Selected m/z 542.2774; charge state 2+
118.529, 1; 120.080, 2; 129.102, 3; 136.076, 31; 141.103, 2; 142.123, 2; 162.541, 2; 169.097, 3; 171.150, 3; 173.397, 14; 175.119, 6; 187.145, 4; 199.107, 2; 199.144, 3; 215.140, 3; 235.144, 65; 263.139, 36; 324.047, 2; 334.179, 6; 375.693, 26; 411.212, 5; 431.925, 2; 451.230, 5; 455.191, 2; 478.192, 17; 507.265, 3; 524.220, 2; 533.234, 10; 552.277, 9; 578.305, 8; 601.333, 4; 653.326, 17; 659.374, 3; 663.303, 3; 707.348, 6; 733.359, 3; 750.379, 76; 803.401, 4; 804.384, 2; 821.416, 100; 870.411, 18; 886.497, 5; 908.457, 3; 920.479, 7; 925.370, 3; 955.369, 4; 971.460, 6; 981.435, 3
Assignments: y1 = 175.12, y3 = 451.23, y4 = 552.28, y5 = 653.33, y6 = 750.38, y6(2+) = 375.69, y7 = 821.42, y7(2+) = 411.21, y8 = 920.48, b2 = 263.14, b3 = 334.18, y6-17 = 733.36, y7-18 = 803.40, y7-17 = 804.38, a2 = 235.14, internal AP-28 = 141.10, internal AP = 169.10, internal PT = 199.11, immonium F = 120.08, immonium Y = 136.08
Assignment: YVAPTTFER [firm]
PTMs: none
Mass error: +0.5 ppm
Matched intensity: 75%
Backbone bonds with an ion: 7 of 8
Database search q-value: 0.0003
From protein: 1-acyl-sn-glycerol-3-phosphate acyltransferase (plsC2, A0A0D8FSB2)
Protein positions: 6-14
Taxon: Ferrimicrobium acidiphilum
Observed mass: 1082.540 Da

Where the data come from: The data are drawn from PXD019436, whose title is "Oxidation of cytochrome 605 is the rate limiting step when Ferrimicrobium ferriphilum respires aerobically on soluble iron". The sample derives from Ferrimicrobium acidiphilum DSM 19497. Sample details: run type: fraction series; strain: DSM 19497; material: cells; fraction: basic reverse phase fraction 07. Digestion protease: trypsin. Fragmentation was carried out by HCD, with Orbitrap Fusion as the instrument.